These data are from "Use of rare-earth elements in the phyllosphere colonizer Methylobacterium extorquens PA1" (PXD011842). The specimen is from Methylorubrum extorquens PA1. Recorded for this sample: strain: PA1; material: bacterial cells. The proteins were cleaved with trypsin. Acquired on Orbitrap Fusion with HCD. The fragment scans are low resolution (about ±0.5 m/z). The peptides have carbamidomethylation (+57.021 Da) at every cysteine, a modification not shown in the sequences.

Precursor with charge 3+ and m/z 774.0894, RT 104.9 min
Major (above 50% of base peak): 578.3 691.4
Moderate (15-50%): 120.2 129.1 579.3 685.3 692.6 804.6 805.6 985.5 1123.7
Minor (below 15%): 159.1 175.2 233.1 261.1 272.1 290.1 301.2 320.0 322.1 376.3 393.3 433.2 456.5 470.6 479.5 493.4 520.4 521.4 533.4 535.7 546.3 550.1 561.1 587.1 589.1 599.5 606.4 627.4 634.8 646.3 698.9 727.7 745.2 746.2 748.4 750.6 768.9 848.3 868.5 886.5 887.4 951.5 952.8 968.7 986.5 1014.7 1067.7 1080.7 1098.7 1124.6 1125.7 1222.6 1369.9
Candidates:
* IKWGNEASVLVGDFLLGQAFR: firm
PTMs: none | Molecular formula: C108H166N28O29 | Calculated monoisotopic mass: 2319.2376 Da | Precursor error: +3.8 ppm | Bonds covered: 12 of 20 | Neutral mass: 2319.246 Da
Peaks accounted for: y5 = 578.3; y6 = 691.4; y5 M+1 = 579.3; b9 = 985.5; y6 M+1 = 692.6; y7 = 804.6; immonium F = 120.2; b13 2+ = 685.3; y10 = 1123.7; y3 = 393.3; y8 = 951.5; y1 = 175.2; y2 = 322.1; y4 = 521.4; y10 M+1 = 1124.6; y11 = 1222.6; immonium W = 159.1; b9 M+1 = 986.5; b8 = 886.5; b10 = 1098.7; y3-NH3 = 376.3; b8 M+1 = 887.4; b8-H2O = 868.5; b9 2+ = 493.4